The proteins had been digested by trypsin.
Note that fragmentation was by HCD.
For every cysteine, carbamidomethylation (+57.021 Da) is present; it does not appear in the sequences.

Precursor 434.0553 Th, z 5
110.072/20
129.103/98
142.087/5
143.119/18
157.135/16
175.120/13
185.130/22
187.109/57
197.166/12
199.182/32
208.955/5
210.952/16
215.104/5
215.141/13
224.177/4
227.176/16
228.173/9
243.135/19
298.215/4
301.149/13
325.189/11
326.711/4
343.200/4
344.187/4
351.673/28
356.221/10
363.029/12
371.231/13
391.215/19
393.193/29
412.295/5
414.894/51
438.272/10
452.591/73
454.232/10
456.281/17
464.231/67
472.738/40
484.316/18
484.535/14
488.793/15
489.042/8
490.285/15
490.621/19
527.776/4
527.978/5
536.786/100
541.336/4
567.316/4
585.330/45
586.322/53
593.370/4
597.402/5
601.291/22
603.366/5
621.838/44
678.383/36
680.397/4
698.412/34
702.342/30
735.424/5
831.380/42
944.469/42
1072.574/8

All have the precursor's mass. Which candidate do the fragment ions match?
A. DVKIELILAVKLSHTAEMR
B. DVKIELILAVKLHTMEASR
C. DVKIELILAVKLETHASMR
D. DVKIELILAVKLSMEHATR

Answer: C, DVKIELILAVKLETHASMR. Match counts for b and y ions: 19 for A, 19 for B, 25 for C and 19 for D.

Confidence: 99%
Annotation:
- 110.072: immonium H
- 157.135: internal LA-CO
- 175.120: y1
- 185.130: internal LA
- 187.109: a2
- 199.182: internal LI-CO
- 215.104: b2
- 215.141: internal IE-CO
- 227.176: internal LI
- 228.173: internal VK
- 243.135: internal IE
- 298.215: internal ILA
- 301.149: y5 2+
- 325.189: b3-H2O
- 343.200: b3
- 351.673: y6 2+
- 356.221: internal IEL
- 371.231: internal KIE
- 391.215: y10 3+
- 393.193: y3
- 412.295: internal LAVK
- 414.894: y11 3+
- 438.272: b4-H2O
- 452.591: y12 3+
- 456.281: b4
- 464.231: y4
- 472.738: y8 2+
- 484.316: internal KIEL
- 490.285: y13 3+
- 490.621: y13 3+ M+1
- 527.776: y9-H2O 2+
- 527.978: y14 3+
- 536.786: y9 2+
- 567.316: b5-H2O
- 585.330: b5
- 586.322: y10 2+
- 601.291: y5
- 621.838: y11 2+
- 678.383: y12 2+
- 680.397: b6-H2O
- 698.412: b6
- 702.342: y6
- 831.380: y7
- 944.469: y8
- 1072.574: y9